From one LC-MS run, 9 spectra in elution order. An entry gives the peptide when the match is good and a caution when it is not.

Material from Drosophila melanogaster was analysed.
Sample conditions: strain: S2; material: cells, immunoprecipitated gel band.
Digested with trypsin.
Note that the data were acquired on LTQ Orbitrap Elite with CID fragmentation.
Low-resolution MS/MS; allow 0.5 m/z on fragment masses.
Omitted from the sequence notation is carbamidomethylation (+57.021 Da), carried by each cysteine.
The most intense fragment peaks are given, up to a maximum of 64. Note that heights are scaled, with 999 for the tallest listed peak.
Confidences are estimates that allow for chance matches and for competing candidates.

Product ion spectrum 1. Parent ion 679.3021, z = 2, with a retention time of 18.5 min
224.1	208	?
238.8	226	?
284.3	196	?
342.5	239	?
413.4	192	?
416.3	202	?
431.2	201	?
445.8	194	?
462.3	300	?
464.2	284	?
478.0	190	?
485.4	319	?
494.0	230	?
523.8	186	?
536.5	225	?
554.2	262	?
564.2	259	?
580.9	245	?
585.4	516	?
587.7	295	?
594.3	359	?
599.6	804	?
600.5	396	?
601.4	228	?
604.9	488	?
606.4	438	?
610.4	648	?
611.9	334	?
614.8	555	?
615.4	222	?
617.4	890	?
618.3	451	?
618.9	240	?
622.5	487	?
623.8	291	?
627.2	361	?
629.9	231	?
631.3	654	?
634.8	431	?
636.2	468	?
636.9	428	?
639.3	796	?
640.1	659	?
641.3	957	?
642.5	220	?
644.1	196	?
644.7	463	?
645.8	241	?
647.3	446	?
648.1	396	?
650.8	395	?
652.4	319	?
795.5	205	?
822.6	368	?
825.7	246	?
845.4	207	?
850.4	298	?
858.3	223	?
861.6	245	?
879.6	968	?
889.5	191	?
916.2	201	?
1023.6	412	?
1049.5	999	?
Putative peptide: no reliable match
Precursor neutral mass: 1356.590 Da

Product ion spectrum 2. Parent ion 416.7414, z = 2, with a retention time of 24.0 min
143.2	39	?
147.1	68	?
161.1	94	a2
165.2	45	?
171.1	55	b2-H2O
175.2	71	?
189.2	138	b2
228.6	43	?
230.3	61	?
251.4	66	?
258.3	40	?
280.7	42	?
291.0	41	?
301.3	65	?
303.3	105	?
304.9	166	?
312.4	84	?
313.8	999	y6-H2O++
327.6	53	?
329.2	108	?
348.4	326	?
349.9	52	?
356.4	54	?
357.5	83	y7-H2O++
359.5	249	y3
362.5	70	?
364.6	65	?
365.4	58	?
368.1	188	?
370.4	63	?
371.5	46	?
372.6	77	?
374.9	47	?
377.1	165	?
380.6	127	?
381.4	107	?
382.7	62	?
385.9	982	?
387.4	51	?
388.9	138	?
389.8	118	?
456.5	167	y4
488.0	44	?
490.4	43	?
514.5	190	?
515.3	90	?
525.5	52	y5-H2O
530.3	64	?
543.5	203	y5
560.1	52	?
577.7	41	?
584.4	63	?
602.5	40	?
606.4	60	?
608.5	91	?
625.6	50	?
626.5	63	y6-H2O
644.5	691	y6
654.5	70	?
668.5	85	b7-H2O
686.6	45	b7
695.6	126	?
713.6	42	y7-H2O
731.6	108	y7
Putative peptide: TSTSPIVK
Chance of being right: 0.90
Share of listed intensity explained: 38%
Precursor neutral mass: 831.468 Da

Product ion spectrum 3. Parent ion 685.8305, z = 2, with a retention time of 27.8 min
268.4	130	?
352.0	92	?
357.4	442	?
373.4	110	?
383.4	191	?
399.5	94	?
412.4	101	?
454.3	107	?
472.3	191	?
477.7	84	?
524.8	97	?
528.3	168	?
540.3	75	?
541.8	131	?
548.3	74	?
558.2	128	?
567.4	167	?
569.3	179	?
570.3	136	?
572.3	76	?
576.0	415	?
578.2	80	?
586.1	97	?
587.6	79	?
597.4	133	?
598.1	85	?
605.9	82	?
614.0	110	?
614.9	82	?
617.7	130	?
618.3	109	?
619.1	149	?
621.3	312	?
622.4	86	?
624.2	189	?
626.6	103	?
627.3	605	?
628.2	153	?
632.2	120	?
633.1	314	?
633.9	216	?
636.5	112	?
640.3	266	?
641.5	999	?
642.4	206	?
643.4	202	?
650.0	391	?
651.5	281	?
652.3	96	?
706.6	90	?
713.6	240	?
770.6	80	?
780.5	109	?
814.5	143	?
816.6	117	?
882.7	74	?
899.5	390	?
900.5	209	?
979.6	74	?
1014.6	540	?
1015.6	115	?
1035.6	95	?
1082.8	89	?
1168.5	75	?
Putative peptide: not identified
Precursor neutral mass: 1369.646 Da

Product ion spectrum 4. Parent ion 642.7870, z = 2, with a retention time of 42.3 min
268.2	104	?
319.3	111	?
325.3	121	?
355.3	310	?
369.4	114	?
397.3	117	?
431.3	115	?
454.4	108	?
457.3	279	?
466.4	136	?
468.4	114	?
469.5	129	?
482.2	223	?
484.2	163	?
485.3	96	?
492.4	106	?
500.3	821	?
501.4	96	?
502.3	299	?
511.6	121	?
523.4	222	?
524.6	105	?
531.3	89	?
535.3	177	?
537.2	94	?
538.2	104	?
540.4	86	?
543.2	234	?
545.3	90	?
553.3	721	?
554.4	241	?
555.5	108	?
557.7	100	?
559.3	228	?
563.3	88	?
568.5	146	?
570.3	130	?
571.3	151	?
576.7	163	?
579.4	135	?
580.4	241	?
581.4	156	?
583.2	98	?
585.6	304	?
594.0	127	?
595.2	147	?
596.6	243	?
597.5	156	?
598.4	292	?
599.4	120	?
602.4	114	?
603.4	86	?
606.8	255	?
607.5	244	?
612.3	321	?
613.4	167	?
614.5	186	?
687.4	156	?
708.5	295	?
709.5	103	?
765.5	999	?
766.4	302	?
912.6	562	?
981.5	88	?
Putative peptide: no confident match
Precursor neutral mass: 1283.559 Da

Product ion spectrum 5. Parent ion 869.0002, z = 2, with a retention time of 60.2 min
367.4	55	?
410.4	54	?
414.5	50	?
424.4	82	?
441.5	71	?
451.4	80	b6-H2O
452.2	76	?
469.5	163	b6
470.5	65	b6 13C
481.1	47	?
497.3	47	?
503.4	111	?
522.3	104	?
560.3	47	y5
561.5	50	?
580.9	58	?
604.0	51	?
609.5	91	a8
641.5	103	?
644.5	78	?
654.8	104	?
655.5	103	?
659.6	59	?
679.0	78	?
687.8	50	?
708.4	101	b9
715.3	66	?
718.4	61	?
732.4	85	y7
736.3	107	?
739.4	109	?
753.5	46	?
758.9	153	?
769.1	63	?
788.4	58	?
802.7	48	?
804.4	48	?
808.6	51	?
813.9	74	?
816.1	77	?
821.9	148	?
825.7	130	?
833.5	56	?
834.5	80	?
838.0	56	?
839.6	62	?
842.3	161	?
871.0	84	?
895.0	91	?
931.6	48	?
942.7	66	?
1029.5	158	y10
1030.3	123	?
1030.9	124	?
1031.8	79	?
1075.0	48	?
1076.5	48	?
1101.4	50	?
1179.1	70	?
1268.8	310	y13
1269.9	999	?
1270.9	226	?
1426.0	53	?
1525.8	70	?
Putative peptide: VGGVGVPAAPSITAVTVNK
Chance of being right: 0.60
Precursor neutral mass: 1735.986 Da

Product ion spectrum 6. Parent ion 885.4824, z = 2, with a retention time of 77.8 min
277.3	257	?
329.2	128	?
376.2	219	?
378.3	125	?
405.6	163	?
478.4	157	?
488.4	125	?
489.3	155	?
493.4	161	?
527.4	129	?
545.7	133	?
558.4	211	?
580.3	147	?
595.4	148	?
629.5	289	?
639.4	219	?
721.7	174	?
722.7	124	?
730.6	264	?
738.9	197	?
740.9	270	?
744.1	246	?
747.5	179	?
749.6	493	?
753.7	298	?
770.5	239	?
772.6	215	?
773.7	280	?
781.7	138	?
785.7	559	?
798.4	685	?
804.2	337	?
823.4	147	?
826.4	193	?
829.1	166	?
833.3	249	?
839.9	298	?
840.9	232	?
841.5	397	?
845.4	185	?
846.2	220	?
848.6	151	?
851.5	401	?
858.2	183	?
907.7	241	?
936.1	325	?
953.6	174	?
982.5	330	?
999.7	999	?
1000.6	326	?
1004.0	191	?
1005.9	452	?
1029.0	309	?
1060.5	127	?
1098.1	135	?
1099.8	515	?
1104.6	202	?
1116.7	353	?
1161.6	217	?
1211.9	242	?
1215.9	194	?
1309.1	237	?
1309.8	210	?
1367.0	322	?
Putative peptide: no peptide assigned
Precursor neutral mass: 1768.950 Da

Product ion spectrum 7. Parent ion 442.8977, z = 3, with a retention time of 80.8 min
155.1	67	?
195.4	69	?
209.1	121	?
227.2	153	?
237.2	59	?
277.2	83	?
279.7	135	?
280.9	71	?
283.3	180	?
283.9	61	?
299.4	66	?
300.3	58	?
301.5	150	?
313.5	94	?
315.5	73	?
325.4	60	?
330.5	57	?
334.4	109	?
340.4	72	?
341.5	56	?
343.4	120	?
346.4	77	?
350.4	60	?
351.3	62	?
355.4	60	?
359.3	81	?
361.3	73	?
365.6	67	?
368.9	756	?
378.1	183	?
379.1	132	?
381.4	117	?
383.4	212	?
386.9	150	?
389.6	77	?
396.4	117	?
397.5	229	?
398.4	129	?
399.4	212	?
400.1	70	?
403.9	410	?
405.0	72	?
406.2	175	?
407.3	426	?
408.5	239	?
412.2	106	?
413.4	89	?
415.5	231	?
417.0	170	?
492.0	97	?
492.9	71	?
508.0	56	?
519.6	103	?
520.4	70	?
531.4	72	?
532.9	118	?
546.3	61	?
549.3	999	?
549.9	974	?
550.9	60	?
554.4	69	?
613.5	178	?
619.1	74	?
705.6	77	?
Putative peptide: unassigned
Precursor neutral mass: 1325.671 Da

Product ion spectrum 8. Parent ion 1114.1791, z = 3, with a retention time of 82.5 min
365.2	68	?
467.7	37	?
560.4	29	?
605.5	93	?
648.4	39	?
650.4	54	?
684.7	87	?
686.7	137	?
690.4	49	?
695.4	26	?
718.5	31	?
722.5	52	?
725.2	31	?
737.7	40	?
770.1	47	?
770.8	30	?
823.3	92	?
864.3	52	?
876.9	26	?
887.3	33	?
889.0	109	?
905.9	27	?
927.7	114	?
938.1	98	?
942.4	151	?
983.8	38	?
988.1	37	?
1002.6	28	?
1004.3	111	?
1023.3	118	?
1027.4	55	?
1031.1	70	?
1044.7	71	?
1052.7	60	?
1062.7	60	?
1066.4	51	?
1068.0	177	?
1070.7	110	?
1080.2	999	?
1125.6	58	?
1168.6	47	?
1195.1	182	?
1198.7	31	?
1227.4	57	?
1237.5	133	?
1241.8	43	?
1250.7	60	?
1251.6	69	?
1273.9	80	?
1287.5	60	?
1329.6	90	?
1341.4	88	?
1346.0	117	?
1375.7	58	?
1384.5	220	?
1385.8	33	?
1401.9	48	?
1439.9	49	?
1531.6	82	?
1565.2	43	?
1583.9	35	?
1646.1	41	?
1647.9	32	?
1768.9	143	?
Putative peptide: none found
Precursor neutral mass: 3339.515 Da

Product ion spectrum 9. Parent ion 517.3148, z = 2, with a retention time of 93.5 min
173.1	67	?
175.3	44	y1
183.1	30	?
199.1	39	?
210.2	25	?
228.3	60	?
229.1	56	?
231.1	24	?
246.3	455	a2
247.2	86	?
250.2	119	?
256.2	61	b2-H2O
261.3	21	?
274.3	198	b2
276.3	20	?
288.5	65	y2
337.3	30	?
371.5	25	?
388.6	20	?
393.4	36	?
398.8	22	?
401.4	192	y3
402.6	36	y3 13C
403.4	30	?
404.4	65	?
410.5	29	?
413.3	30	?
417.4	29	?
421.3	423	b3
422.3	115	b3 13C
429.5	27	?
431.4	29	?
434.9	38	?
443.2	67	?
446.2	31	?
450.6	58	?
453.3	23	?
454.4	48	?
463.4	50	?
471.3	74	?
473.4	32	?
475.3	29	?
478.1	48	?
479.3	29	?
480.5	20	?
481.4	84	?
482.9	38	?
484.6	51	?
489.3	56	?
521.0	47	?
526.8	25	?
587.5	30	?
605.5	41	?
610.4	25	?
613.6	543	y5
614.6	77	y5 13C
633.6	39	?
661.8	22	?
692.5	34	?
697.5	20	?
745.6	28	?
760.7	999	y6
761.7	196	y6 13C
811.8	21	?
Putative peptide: CLFVLLLR
Chance of being right: 0.85
Share of listed intensity explained: 63%
Organism: Drosophila melanogaster
Precursor neutral mass: 1032.615 Da